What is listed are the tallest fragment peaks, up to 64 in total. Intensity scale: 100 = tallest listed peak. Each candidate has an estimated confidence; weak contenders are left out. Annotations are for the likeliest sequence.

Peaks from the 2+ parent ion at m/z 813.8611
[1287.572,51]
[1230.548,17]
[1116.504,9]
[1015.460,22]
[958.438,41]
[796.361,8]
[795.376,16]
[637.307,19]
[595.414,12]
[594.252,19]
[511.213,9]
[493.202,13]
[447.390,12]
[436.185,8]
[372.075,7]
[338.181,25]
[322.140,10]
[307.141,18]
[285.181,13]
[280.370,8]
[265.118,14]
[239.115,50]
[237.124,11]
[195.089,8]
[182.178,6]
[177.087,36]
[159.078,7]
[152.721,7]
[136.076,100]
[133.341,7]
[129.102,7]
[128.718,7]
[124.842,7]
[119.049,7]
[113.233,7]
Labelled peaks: y2 177.087; y6 511.213; b2 239.115; b3 338.181; b8 637.307; b10 795.376; b11 958.438; b12 1015.460; b13 1116.504; b15 1230.548; b16 1287.572; y2-18 159.078; y3-18 322.140; y5-18 436.185; y6-18 493.202; y7-18 594.252; int. YT-28 237.124; int. YT 265.118; Y immonium 136.076
ID: THVGGGGATGYGTGGGYTG
Estimated probability: 0.99
Not ruled out: none in contention
Formula: C68H99N21O26
Precursor error: +0.4 ppm
Share of listed intensity explained: 77%
Bond coverage: 10 of 18
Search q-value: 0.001
Taxon: Arabidopsis thaliana
Peptide ends: one end was not made by the enzyme

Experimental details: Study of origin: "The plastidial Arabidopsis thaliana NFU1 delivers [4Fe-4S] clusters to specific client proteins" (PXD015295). Material from Arabidopsis thaliana was analysed. The sample: material: seedlings; time: 14 days; extract: anti-GFP co-immunoprecipitate. Proteins were proteolysed with trypsin. MS used: Q Exactive. Where isotope peaks gave a fragment's charge, it was converted to its singly charged m/z.